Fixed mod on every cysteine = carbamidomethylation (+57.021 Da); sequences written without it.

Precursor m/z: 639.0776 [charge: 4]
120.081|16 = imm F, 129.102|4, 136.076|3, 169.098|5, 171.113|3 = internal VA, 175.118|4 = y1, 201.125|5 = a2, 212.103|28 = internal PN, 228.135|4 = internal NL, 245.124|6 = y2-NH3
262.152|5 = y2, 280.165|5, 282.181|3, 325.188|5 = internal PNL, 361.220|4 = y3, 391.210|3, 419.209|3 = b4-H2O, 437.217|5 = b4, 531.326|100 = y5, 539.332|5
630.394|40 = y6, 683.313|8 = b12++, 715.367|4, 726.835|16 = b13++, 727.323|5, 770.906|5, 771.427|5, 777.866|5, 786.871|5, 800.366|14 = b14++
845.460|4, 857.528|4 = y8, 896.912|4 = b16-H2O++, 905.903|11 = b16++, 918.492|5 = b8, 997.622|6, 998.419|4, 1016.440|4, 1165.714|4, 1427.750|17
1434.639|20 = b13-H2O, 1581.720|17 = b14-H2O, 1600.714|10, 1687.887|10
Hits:
* EVAHPLRDGM(+15.99)NESFPNLVGLVSR, 99%
Molecular formula: C110H177N33O35S; Theoretical neutral mass: 2552.2806 Da; Error: +0.3 ppm; Cleavages seen: 12 of 22; From protein: Failed axon connections (LOC113495770, A0A7E5VQC0); Measured neutral mass: 2552.281 Da; Order taken from the database: E1-H4, P5-D8, G9-E12, G19-L20

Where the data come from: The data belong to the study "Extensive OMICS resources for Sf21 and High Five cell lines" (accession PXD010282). The study's record names Spodoptera frugiperda and Trichoplusia ni. Sample conditions: strain: High Five; material: cells; extract: tryptic peptides, high pH reversed-phase prefractionated; method: MaxQuant Andromeda peak list, HCD FTMS. Digestion protease: trypsin. Fragment peaks have been charge-reduced to 1+ wherever their charge could be determined.